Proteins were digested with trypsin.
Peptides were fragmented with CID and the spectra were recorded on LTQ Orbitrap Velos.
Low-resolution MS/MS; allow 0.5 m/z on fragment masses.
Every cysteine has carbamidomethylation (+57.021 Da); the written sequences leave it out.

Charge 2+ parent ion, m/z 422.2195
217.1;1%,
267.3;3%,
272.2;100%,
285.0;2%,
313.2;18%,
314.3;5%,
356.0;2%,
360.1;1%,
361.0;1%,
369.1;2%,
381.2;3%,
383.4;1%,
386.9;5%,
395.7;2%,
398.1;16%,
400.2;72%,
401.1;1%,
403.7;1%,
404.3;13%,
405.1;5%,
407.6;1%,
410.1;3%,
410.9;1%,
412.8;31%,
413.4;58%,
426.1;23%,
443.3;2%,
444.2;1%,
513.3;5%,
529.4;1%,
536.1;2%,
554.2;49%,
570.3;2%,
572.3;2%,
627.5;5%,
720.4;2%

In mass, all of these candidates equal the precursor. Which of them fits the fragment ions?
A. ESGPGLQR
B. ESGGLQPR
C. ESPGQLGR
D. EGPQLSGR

B

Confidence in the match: high
Fragment assignments: y2 = 272.2, y3 = 400.2, y4 = 513.3, b6 = 572.3, b4-H2O = 313.2, b5-H2O = 426.1, b6-H2O = 554.2, precursor-H2O^2+ = 413.4, y3 13C = 401.1